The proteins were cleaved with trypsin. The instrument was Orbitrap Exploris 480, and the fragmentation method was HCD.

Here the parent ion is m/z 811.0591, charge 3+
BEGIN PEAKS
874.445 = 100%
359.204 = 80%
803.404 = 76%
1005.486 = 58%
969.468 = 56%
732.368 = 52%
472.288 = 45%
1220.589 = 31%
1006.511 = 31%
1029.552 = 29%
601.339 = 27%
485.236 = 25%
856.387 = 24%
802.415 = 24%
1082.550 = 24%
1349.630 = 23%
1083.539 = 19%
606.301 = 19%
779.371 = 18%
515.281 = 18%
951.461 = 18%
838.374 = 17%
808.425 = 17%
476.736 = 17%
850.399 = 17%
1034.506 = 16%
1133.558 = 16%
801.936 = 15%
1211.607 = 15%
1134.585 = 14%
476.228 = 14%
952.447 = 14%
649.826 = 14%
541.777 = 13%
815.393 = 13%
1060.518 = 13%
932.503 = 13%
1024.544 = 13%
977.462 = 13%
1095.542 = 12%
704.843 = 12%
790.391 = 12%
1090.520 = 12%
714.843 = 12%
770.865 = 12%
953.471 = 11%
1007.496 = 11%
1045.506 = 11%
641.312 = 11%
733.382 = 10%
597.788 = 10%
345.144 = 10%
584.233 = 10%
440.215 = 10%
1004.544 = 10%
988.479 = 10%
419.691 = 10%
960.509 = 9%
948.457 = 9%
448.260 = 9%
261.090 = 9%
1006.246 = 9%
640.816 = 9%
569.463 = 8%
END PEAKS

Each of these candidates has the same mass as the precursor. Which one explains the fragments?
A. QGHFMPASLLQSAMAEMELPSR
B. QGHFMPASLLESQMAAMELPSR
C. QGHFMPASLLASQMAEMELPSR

B. b and y ions matched to peaks: 11 for A, 20 for B and 11 for C.

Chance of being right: 0.99
Peak identities:
int(ME)	261.090
int(ESQ)	345.144
y3	359.204
b8-H2O^2+	419.691
y4	472.288
b9-H2O^2+	476.228
b9^2+	485.236
b10^2+	541.777
b5-NH3	584.233
b11-NH3^2+	597.788
y5	601.339
b11^2+	606.301
b12-H2O^2+	640.816
b12-NH3^2+	641.312
b12^2+	649.826
b13-H2O^2+	704.843
y6	732.368
b14-NH3^2+	770.865
b14^2+	779.371
y7	803.404
b8-H2O	838.374
b16^2+	850.399
b8	856.387
y8	874.445
b9-H2O	951.461
b9-NH3	952.447
b9	969.468
y9	1005.486
b10	1082.550
y10	1133.558
b11	1211.607
y11	1220.589
y12	1349.630